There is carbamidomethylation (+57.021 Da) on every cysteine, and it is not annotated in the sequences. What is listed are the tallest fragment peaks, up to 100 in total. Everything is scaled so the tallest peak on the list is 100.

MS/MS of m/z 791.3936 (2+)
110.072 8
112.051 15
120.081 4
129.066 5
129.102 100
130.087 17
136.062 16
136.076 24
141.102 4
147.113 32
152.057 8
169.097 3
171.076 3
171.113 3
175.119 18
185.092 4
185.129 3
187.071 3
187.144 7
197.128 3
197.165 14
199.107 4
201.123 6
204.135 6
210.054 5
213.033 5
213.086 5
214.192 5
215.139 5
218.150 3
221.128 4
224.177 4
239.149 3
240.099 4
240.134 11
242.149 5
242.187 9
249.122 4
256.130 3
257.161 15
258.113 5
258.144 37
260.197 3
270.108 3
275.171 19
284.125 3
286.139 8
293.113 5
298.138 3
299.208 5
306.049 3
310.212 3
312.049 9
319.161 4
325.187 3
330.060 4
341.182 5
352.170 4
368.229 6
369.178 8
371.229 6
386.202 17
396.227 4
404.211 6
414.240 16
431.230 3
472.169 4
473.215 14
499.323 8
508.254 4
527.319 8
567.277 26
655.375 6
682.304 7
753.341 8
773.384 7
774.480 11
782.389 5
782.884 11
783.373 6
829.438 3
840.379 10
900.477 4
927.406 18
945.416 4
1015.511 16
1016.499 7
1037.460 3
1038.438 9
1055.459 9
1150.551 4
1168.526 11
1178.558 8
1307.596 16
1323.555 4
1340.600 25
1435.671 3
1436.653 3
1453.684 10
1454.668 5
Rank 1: KIGDIQSSADYEQK
Confidence in the match: 0.99
Molecular formula: C67H108N18O26; Cleavages seen: 13 of 13; Protein's organism: Caenorhabditis elegans; Observed mass: 1580.773 Da
Ion assignments: 129.102 y1-H2O, 130.087 y1-NH3, 136.076 imm. Y, 147.113 y1, 171.113 int(IG), 187.071 int(AD), 214.192 a2, 224.177 b2-H2O, 242.149 int(IQ), 242.187 b2, 257.161 y2-H2O, 258.144 y2-NH3, 275.171 y2, 286.139 int(IGD), 293.113 int(YE), 299.208 b3, 386.202 y3-H2O, 396.227 b4-H2O, 404.211 y3, 414.240 b4, 499.323 a5, 508.254 b10^2+, 527.319 b5, 567.277 y4, 655.375 b6, 682.304 y5, 753.341 y6, 782.389 parent-H2O^2+, 782.884 parent-NH3^2+, 829.438 b8, 840.379 y7, 900.477 b9, 927.406 y8, 1015.511 b10, 1037.460 y9-H2O, 1038.438 y9-NH3, 1055.459 y9, 1150.551 y10-H2O, 1178.558 b11, 1307.596 b12, 1323.555 y12-NH3, 1340.600 y12, 1435.671 b13, 1436.653 y13-NH3, 1453.684 y13

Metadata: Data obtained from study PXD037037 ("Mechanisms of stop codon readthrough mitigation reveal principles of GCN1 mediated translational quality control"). The study's record names Caenorhabditis elegans and Homo sapiens. Protease for the digest: trypsin. Instrument and fragmentation method: Q Exactive HF, HCD.